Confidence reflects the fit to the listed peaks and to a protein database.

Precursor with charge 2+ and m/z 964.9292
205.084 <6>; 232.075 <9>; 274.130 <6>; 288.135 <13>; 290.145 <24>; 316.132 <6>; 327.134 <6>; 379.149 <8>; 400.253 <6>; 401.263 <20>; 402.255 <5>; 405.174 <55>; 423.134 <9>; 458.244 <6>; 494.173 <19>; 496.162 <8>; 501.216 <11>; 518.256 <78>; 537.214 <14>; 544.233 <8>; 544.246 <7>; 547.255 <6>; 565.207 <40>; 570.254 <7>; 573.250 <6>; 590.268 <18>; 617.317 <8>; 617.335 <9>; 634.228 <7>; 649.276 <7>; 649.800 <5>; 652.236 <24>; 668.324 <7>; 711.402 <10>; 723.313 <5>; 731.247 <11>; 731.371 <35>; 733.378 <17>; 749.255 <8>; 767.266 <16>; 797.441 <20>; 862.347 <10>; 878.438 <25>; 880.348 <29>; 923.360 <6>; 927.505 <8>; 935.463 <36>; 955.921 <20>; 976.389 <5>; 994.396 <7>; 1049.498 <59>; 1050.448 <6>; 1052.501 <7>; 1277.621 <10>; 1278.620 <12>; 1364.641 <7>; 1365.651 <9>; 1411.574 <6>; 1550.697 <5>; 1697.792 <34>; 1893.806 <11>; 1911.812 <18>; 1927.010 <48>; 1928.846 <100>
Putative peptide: AC[Carbamidomethyl]FDASDINGFNVIDDR, firm
Mods: carbamidomethylation on C2
Monoisotopic mass: 1927.8370 Da
Error: +3.5 ppm
Bonds covered: 14 of 16
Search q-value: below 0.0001
From protein: Uncharacterized protein (CCNA_00687, A0A0H3C5C6)
Organism: Caulobacter vibrioides
Order not shown by the fragments: A1-C2, D16-R17
Assigned peaks:
290.145,y2 +DR
405.174,y3 +D
518.256,y4 +I
617.317,y5 +V
731.371,y6 +N
878.438,y7 +F
935.463,y8 +G
1049.498,y9 +N
1277.621,y11 +DI
1364.641,y12 +S
1550.697,y14 +DA
1697.792,y15 +F
232.075,b2 +AC[Carbamidomethyl]
379.149,b3 +F
494.173,b4 +D
565.207,b5 +A
652.236,b6 +S
767.266,b7 +D
880.348,b8 +I
994.396,b9 +N
1411.574,b13
634.228,b6-H2O
749.255,b7-H2O
862.347,b8-H2O
976.389,b9-H2O
537.214,a5
955.921,precursor-H2O 2+
1928.846,precursor
423.134,int(C[Carbamidomethyl]FD)
1278.620,y11 iso1
1365.651,y12 iso1

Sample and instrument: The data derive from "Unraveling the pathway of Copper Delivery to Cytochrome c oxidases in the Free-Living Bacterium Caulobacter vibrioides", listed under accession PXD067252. Sampled organism(s): Caulobacter vibrioides NA1000. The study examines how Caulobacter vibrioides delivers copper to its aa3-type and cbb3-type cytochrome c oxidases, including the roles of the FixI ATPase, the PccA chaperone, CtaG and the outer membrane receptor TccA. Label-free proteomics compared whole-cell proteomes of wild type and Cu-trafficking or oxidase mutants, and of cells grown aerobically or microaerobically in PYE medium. Sample details: strain: NA1000; material: whole cells. The digest was prepared with trypsin. Acquisition was done on timsTOF Pro.